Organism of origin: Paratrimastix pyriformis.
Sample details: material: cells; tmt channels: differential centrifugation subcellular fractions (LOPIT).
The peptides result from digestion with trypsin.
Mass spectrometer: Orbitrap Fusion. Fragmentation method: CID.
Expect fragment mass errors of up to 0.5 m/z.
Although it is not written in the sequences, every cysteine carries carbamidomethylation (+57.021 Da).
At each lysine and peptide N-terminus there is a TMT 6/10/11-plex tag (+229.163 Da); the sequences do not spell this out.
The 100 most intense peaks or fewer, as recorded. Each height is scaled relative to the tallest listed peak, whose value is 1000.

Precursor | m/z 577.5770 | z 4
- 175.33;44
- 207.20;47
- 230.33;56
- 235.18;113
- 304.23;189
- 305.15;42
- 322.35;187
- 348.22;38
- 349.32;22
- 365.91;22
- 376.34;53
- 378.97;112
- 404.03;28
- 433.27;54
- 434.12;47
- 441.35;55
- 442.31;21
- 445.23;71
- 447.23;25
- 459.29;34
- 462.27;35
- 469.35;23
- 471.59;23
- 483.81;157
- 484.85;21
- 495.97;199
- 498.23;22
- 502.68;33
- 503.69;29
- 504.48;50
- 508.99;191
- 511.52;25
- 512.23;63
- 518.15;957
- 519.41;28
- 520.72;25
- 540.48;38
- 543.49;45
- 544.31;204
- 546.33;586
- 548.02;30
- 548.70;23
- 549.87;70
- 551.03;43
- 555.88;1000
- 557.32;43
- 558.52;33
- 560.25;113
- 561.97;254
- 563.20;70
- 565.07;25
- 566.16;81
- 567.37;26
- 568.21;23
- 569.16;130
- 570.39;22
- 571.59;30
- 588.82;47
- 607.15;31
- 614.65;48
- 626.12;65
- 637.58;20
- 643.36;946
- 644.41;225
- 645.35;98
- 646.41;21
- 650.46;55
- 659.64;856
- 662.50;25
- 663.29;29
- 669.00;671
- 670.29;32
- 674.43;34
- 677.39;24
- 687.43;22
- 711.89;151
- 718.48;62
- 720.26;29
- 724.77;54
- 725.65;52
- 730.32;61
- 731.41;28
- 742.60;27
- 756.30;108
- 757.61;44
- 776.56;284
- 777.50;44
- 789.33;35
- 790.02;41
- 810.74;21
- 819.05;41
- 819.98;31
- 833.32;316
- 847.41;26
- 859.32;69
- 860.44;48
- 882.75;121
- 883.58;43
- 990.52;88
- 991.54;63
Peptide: NTVWETKPHLPIEER
Probability correct: 0.99
Modifications: only the fixed ones | Chemical formula: C99[13C]8H169N25[15N]2O29 | Theoretical neutral mass: 2306.2789 Da | Explained intensity: 69% | Source protein: Narbonolide/10-deoxymethynolide synthase PikA1 (PAPYR_8948, A0ABQ8U9J5) | Protein's organism: Paratrimastix pyriformis | Peptide ends: one end was not made by the enzyme | Order not fixed by the main ion series: N1-T2
Assigned peaks: 555.88: b10^3+, 518.15: b9^3+, 643.36: y5, 659.64: b7^2+, 669.00: b13^3+, 546.33: y4, 833.32: b10^2+, 776.56: b9^2+, 644.41: y5 isotope, 544.31: b3, 495.97: y8^2+, 304.23: y2, 322.35: y5^2+, 483.81: y10^3+, 711.89: b14^3+, 882.75: y12^2+, 378.97: y6^2+, 756.30: y6, 990.52: y8, 445.23: b2, 991.54: y8 isotope, 730.32: b4, 433.27: y3, 674.43: y9^2+, 731.41: b4 isotope, 447.23: y7^2+